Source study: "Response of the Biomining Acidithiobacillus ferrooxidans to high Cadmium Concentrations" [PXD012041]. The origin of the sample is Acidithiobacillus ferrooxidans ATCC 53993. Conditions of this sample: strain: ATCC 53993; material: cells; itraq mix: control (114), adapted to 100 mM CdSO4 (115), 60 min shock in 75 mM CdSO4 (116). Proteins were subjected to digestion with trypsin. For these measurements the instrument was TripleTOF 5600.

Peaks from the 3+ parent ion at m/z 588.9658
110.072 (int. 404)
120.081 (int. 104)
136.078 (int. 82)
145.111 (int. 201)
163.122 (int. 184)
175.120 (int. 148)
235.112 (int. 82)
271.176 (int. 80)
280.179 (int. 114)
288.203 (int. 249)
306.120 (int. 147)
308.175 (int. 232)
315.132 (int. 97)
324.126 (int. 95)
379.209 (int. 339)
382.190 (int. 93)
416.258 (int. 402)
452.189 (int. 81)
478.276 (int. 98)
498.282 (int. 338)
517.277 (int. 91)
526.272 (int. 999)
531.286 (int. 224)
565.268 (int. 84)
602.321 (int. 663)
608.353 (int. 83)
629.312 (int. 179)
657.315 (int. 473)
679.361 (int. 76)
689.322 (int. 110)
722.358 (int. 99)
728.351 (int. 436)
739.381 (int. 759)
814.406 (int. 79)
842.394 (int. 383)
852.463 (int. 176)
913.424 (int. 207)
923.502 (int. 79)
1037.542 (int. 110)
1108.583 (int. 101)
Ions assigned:
- imm. H, 110.072
- imm. F, 120.081
- imm. Y, 136.078
- y1, 175.120
- y2-NH3, 271.176
- a1, 280.179
- y2, 288.203
- b1, 308.175
- HAD internal, 324.126
- b2, 379.209
- y3, 416.258
- HADQ internal, 452.189
- a3, 498.282
- b3, 526.272
- y4, 531.286
- y5, 602.321
- b4, 657.315
- y6-NH3, 722.358
- b5, 728.351
- y6, 739.381
- b6, 842.394
- y7, 852.463
- b7, 913.424
- y8, 923.502
- y9, 1037.542
- y10, 1108.583
Ranked matches:
* [iTRAQ4plex]-YAFMANAIHADQLR 99%
Theoretical neutral mass: 1763.8899 Da | Matched intensity: 82% | Bonds covered: 13 of 13 | Source protein: Dienelactone hydrolase family protein (DN052_14775, A0A2W1JZP9) | Position in protein: 122-135 | Protein's organism: Acidithiobacillus ferrooxidans | Residues whose order the peaks leave open: none